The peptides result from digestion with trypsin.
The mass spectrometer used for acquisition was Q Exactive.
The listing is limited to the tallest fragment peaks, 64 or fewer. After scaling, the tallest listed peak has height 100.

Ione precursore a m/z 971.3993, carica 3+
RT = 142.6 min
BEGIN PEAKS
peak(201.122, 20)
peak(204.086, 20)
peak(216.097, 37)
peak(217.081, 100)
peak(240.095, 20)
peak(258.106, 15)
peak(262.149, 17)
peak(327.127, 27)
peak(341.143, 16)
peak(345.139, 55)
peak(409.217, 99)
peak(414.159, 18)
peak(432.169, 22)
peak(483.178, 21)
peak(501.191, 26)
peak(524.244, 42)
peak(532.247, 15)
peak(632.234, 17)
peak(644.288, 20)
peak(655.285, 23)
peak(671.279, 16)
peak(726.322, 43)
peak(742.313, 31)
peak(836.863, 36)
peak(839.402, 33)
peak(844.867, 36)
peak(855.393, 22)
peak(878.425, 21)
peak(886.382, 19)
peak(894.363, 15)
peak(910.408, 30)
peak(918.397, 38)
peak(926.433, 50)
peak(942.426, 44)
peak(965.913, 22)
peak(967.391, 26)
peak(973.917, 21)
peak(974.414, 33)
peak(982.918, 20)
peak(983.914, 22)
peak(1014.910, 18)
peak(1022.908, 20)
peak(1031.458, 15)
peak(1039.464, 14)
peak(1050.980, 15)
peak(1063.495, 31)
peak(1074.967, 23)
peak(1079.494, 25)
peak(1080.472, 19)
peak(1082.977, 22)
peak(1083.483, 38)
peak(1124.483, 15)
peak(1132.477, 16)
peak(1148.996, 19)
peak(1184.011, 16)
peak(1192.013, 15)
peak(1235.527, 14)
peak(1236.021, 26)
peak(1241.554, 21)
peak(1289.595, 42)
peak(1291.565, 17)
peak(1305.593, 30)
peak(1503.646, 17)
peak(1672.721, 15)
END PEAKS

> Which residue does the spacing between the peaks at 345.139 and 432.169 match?
Taking the difference yields 87.030, in agreement with serine (S), residue mass 87.032.

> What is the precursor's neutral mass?
A neutral mass of 2911.176 Da follows from (m/z − 1.00728) × 3.

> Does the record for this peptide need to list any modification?
Yes, the peptide is modified: phosphorylation on S14 and oxidation on M21.

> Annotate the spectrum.
262.149 y2 +SR
409.217 y3 +F
524.244 y4 +D
671.279 y5 +M(+15.99)
742.313 y6 +A
855.393 y7 +L
942.426 y8 +S
1079.494 y9 +H
1305.593 y11 +PE
967.391 y16^2+
217.081 b2 +SE
345.139 b3 +Q
432.169 b4 +S
644.288 y11-18^2+
1503.646 y13-98
844.867 y15-98^2+
918.397 y16-98^2+
982.918 y17-98^2+
1022.908 y17-18^2+
1039.464 y18-98^2+
1082.977 y19-98^2+
1192.013 y21-98^2+
1235.527 y22-98^2+
327.127 b3-18
414.159 b4-18
501.191 b5-18
632.234 b6-18
201.122 int SI
216.097 int QS
240.095 int EQ-18
258.106 int EQ
1083.483 y19-98^2+ iso1
1236.021 y22-98^2+ iso1

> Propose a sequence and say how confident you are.
- SEQSSMSIEFGQES(+79.97)PEHSLAM(+15.99)DFSR, probability 95%

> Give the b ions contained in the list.
b2, b3 and b4.